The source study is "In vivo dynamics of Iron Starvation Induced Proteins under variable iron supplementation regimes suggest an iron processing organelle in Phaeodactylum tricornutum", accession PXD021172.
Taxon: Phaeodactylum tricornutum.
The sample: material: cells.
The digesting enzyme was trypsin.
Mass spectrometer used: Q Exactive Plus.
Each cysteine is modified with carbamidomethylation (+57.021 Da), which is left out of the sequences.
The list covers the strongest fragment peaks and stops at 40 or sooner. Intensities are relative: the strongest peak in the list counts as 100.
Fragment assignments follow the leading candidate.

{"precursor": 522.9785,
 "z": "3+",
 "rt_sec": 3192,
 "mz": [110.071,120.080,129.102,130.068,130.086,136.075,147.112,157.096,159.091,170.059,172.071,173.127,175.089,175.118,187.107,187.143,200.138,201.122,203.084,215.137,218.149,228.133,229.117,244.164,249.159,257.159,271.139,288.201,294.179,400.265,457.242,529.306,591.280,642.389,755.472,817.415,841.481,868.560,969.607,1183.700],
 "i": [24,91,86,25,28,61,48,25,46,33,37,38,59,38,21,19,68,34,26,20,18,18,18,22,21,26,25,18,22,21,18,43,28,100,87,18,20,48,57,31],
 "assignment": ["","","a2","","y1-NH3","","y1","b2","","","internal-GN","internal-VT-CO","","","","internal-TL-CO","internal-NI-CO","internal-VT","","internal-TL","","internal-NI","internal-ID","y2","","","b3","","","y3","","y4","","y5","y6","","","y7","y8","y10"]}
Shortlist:
- VGNIDVTLILERPK	99%
PTMs: none | Formula: C70H123N19O21 | Precursor mass error: -0.3 ppm | Backbone bonds with an ion: 11 of 13